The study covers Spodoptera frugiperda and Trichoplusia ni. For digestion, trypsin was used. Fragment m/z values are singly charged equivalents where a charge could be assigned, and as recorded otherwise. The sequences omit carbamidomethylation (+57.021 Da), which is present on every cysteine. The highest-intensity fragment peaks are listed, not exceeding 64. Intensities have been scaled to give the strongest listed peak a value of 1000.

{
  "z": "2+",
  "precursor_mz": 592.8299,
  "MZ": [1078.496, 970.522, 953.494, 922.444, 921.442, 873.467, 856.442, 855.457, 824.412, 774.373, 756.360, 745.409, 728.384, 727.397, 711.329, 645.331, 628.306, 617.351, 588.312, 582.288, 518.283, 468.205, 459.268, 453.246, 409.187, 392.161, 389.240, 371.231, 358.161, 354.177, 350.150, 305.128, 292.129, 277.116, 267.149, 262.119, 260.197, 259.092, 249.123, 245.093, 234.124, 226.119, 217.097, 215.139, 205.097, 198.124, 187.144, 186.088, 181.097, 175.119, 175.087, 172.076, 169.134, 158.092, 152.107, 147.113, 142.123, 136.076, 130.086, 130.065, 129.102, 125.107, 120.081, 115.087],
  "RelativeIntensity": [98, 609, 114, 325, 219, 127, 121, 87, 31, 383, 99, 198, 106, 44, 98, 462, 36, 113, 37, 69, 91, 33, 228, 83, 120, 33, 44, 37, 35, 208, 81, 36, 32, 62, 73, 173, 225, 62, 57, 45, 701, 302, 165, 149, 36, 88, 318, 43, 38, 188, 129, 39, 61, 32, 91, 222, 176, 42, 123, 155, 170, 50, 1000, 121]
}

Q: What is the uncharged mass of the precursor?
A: 1183.645 Da, found by subtracting 1.00728 from the m/z and multiplying the difference by 2.

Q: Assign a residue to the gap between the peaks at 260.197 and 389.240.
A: gap=129.043; residue=glutamate (E); residue mass=129.043

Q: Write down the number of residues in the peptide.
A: 10 residues in total.

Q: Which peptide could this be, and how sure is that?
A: LTPQQVEELK
Conf.: confident, 99%

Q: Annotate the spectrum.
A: 970.52 y8 | 187.14 a2 | 260.20 y2 | 147.11 y1 | 354.18 int(PQQ) | 745.41 y6 | 129.10 y1-H2O | 215.14 b2 | 873.47 y7 | 130.09 y1-NH3 | 856.44 y7-NH3 | 953.49 y8-NH3 | 617.35 y5 | 728.38 y6-NH3 | 711.33 int(PQQVEE) | 518.28 y4 | 855.46 y7-H2O | 453.25 int(PQQV) | 582.29 int(PQQVE) | 389.24 y3 | 727.40 y6-H2O | 371.23 y3-H2O | 358.16 int(VEE)

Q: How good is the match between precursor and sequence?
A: Calculation gives m/z 592.8297, hence an error of +0.3 ppm.

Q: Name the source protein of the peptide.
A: RNA helicase (LOC118269051, A0A9R0F0L9, Spodoptera frugiperda), residues 237 to 246 (shared; other genes: 2).